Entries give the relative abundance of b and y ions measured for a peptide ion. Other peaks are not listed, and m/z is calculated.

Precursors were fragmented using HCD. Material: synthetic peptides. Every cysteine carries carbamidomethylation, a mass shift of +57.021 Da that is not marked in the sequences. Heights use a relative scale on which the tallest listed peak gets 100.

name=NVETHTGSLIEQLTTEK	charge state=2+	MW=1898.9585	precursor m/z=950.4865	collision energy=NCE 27
	214.119; 40 b2
	343.161; 40 b3
	377.203; 40 y3
	478.251; 60 y4
	581.268; 60 b5
	591.335; 40 y5
	682.315; 80 b6
	719.393; 40 y6
	728.886; 80 y13^2+
	779.410; 100 y14^2+
	843.931; 60 y15^2+
	848.436; 40 y7
	961.520; 40 y8
	1052.537; 40 b10
	1074.604; 20 y9
	1181.580; 20 b11
	1218.658; 100 y11
	1309.638; 20 b12
	1319.705; 100 y12
	1422.722; 20 b13
	1456.764; 40 y13
$$$$

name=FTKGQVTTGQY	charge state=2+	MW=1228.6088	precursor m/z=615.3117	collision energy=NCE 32
	182.081; 100 y1
	249.123; 28 b2
	310.140; 26 y2
	331.187; 4 b6^2+
	367.161; 18 y3
	377.218; 13 b3
	381.711; 11 b7^2+
	432.235; 9 b8^2+
	434.240; 11 b4
	460.745; 5 b9^2+
	468.209; 11 y4
	524.775; 8 b10^2+
	562.298; 41 b5
	569.257; 14 y5
	661.367; 62 b6
	668.325; 5 y6
	762.414; 38 b7
	863.462; 20 b8
	920.484; 17 b9
	981.500; 14 y9
	1048.542; 14 b10
	1082.548; 5 y10
$$$$

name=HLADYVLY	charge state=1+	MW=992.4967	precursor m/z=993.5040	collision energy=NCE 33
	251.150; 100 b2
	295.165; 3 y2
	322.187; 20 b3
	437.214; 58 b4
	600.278; 66 b5
	699.346; 76 b6
	812.430; 29 b7
$$$$

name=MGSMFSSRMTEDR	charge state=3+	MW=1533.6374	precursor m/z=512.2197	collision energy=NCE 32
	175.119; 23 y1
	189.069; 9 b2
	276.101; 8 b3
	290.146; 15 y2
	419.188; 1 y3
	447.709; 3 y7^2+
	491.225; 9 y8^2+
	520.236; 3 y4
	564.759; 25 y9^2+
	630.279; 13 y10^2+
	651.277; 3 y5
	673.795; 31 y11^2+
	702.306; 100 y12^2+
$$$$

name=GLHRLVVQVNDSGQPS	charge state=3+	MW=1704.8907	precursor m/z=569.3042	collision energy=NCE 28
	106.050; 2 y1
	171.113; 2 b2
	203.103; 100 y2
	308.172; 1 b3
	338.716; 1 b6^2+
	388.250; 2 b7^2+
	452.280; 11 b8^2+
	464.273; 5 b4
	501.814; 7 b9^2+
	558.835; 5 b10^2+
	577.357; 2 b5
	616.349; 15 b11^2+
	659.865; 10 b12^2+
	676.425; 11 b6
	688.376; 10 b13^2+
	752.405; 20 b14^2+
	775.494; 13 b7
	903.552; 7 b8
	1002.621; 8 b9
	1116.664; 2 b10
	1231.691; 1 b11
	1375.744; 3 b13
$$$$